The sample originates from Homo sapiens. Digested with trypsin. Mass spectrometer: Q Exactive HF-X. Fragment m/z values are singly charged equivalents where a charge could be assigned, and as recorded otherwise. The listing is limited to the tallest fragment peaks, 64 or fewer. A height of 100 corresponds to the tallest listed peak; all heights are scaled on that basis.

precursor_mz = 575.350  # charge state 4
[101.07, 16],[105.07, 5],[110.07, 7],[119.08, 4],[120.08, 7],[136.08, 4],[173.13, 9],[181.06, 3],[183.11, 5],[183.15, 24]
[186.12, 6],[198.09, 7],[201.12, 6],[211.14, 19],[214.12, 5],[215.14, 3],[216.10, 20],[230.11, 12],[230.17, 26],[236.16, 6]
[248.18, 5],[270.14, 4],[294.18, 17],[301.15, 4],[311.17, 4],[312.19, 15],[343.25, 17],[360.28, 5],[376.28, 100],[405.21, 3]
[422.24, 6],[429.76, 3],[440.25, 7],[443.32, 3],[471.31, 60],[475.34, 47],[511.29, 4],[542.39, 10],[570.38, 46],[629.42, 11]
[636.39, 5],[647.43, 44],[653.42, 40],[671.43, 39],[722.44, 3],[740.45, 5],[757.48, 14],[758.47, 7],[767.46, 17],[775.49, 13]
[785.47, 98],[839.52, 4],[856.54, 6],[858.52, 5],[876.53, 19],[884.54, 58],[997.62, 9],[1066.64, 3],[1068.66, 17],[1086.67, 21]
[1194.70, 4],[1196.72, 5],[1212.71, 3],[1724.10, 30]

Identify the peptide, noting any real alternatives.
#1 (+229.16)-LQVTNVLSQPLTQATVK(+229.16) [high, 99%]

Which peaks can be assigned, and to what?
[(376.28, "y1"), (475.34, "y2"), (647.43, "y4"), (775.49, "y5"), (876.53, "y6"), (1086.67, "y8"), (343.25, "b1"), (471.31, "b2"), (570.38, "b3"), (671.43, "b4"), (785.47, "b5"), (884.54, "b6"), (997.62, "b7"), (1212.71, "b9"), (629.42, "y4-H2O"), (758.47, "y5-NH3"), (858.52, "y6-H2O"), (429.76, "y6-H2O²⁺"), (1068.66, "y8-H2O"), (1196.72, "y9-H2O"), (653.42, "b4-H2O"), (767.46, "b5-H2O"), (1066.64, "b8-H2O"), (1194.70, "b9-H2O"), (443.32, "a2"), (542.39, "a3"), (757.48, "a5"), (856.54, "a6"), (173.13, "int VT-CO"), (183.11, "int VT-H2O"), (183.15, "int PL-CO"), (186.12, "int NV-CO"), (198.09, "int TN-H2O"), (201.12, "int VT"), (211.14, "int PL"), (214.12, "int NV"), (215.14, "int LT"), (216.10, "int TN"), (230.11, "int TQ"), (294.18, "int PLT-H2O"), (301.15, "int TQA"), (312.19, "int PLT"), (440.25, "int QPLT"), (511.29, "int PLTQA"), (101.07, "Q immonium"), (230.17, "tag ion")]

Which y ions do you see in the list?
y1, y2, y4, y5, y6 and y8.

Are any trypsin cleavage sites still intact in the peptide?
No missed sites.